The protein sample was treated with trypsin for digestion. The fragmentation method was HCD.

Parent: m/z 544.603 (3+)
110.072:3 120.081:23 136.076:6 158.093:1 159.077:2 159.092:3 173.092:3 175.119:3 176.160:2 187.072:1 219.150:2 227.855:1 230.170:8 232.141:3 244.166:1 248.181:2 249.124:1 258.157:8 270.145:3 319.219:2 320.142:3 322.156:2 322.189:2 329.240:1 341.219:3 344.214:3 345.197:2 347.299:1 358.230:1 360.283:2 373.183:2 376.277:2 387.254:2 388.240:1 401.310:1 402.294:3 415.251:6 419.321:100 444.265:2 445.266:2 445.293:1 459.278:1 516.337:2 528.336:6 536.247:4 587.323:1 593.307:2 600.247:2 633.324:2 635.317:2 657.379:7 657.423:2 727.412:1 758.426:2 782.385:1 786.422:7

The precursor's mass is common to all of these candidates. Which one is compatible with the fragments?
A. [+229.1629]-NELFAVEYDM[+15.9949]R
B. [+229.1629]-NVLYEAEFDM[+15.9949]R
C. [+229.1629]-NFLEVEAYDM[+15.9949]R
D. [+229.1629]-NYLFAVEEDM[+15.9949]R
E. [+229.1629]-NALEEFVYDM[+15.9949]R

E
b and y ions with a match: 4 for A, 3 for B, 4 for C, 3 for D and 8 for E.

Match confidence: secure, 99%
Matched peaks:
  175.119 y1
  322.156 y2
  600.247 y4
  344.214 b1
  415.251 b2
  528.336 b3
  657.379 b4
  786.422 b5
  158.093 y1-NH3
  258.157 y2-CH4SO
  373.183 y3-CH4SO
  536.247 y4-CH4SO
  635.317 y5-CH4SO
  782.385 y6-CH4SO
  387.254 a2
  758.426 a5
  120.081 imm(F)
  136.076 imm(Y)
  230.170 cleaved tag